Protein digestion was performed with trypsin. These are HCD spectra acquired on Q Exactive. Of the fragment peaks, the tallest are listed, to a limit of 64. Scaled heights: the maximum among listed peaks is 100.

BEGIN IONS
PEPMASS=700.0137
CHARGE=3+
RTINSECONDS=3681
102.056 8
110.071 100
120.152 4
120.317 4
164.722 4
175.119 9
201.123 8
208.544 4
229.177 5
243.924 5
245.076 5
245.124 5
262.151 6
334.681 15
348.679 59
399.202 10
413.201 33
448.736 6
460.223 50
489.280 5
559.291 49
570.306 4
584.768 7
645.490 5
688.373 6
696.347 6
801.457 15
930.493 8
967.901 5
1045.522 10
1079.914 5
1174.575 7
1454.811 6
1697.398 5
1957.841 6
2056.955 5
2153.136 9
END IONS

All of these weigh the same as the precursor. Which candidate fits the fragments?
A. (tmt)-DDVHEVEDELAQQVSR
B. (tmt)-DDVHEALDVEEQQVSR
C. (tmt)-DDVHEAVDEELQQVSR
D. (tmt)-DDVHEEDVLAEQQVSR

Candidate A: (tmt)-DDVHEVEDELAQQVSR. Matched b and y ion counts: 14 for A, 8 for B, 8 for C and 10 for D.

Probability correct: 0.99
Matched peaks: immonium E = 102.056; immonium H = 110.071; y1 = 175.119; internal ED = 245.076; y2-17 = 245.124; y2 = 262.151; b4^2 = 348.679; b5^2 = 413.201; b2 = 460.223; y4 = 489.280; b3 = 559.291; b8^2 = 584.768; y6 = 688.373; b4 = 696.347; y7 = 801.457; y8 = 930.493; y9 = 1045.522; y10 = 1174.575